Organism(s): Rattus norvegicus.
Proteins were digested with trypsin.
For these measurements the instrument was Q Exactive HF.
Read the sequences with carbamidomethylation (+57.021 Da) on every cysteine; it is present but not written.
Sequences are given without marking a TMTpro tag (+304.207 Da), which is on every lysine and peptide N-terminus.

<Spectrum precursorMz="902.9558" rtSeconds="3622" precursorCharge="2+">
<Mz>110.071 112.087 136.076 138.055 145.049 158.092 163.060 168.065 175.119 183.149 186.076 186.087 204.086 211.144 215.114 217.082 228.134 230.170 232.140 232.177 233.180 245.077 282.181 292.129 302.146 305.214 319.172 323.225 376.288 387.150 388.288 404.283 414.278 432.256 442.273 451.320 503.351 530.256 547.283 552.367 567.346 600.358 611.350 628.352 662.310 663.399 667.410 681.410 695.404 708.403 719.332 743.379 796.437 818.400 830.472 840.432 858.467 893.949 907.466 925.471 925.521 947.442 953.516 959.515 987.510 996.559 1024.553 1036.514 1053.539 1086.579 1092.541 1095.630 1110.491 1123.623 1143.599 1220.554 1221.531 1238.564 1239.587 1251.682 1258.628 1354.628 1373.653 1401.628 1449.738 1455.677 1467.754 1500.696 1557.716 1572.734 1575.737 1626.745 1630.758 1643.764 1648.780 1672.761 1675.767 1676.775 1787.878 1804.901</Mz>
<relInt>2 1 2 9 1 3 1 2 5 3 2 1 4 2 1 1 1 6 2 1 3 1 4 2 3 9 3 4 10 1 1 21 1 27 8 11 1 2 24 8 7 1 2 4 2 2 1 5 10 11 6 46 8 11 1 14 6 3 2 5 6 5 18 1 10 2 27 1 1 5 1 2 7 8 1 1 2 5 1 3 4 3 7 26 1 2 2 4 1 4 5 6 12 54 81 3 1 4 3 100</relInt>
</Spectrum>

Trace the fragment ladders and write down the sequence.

With m/z 902.9558 and charge 2+, the precursor has a neutral mass of 1803.897 Da.

The y series goes from the C-terminus, and its starting value is water plus a proton (19.018):
y1 175.119: +156.101 = R
y2 232.140: +57.021 = G
y3 319.172: +87.032 = S
y4 432.256: +113.084 = L/I
y5 547.283: +115.027 = D
y6 662.310: +115.027 = D
y7 719.332: +57.022 = G
y8 818.400: +99.068 = V
y9 947.442: +129.042 = E
y11 1238.564: +291.122 = a gap that could be Q + Y
y12 1401.628: +163.064 = Y
MH+ - last y ion: 403.28 = V with the terminal +304.21

The b ions, taken from the N-terminus, build up from a proton (1.007):
b1 404.283: +403.276 = V with the terminal +304.21
b2 567.346: +163.063 = Y
b3 695.404: +128.058 = Q
b4 858.467: +163.063 = Y
b5 987.510: +129.043 = E
b6 1086.579: +99.069 = V
b7 1143.599: +57.020 = G
b8 1258.628: +115.029 = D
b9 1373.653: +115.025 = D

matched_peptide = VYQYEVGDDLSGR; calculated_mass = 1803.896 Da. These steps cannot tell L from I.

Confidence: confident, 99%
What each peak is: y1 175.119 | y2 232.140 | y3 319.172 | y4 432.256 | y5 547.283 | y6 662.310 | y7 719.332 | y8 818.400 | y9 947.442 | y11 1238.564 | y12 1401.628 | b1 404.283 | b2 567.346 | b3 695.404 | b4 858.467 | b5 987.510 | b6 1086.579 | b7 1143.599 | b8 1258.628 | b9 1373.653 | y1-NH3 158.092 | y2-NH3 215.114 | y3-NH3 302.146 | y5-NH3 530.256 | y11-H2O 1220.554 | y11-NH3 1221.531 | a1 376.288 | a3 667.410 | a4 830.472 | a5 959.515 | precursor-H2O++ 893.949 | precursor 1804.901 | internal-VGDD 387.150 | imm(R-NH3) 112.087 | imm(Y) 136.076 | cleaved tag 305.214